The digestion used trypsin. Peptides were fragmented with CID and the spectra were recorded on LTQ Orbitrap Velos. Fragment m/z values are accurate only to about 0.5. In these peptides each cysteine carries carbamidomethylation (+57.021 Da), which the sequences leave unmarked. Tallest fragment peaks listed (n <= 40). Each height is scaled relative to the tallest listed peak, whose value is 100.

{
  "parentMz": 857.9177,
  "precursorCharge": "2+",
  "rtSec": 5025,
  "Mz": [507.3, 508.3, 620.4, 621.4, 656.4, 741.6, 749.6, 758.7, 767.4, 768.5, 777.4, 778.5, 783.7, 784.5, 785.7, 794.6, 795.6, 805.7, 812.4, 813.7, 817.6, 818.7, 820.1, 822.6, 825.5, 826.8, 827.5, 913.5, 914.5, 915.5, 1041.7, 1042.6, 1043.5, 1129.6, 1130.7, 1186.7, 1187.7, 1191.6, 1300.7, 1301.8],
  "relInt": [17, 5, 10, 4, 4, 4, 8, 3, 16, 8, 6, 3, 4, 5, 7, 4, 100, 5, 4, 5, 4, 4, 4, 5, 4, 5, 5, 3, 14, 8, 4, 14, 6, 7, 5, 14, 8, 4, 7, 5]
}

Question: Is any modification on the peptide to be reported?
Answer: No, nothing to report.

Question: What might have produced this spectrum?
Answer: AGANTNGSQFFICTVK, probability 99%

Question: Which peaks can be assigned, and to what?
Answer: 507.3 [y4], 508.3 [y4 isotope], 620.4 [y5], 621.4 [y5 isotope], 656.4 [b8-NH3], 767.4 [y6], 768.5 [y6 isotope], 822.6 [y15++], 914.5 [y7], 915.5 [y7 isotope], 1042.6 [y8], 1043.5 [y8 isotope], 1129.6 [y9], 1130.7 [y9 isotope], 1186.7 [y10], 1187.7 [y10 isotope], 1191.6 [b12-NH3], 1300.7 [y11], 1301.8 [y11 isotope]

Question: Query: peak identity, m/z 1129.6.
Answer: The ion y9 gives the peak at m/z 1129.6; it corresponds to the last 9 residues (SQFFICTVK), charge 1+.

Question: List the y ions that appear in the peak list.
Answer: y4, y5, y6, y7, y8, y9, y10, y11 and y15.

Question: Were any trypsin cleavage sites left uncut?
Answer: Count: 0.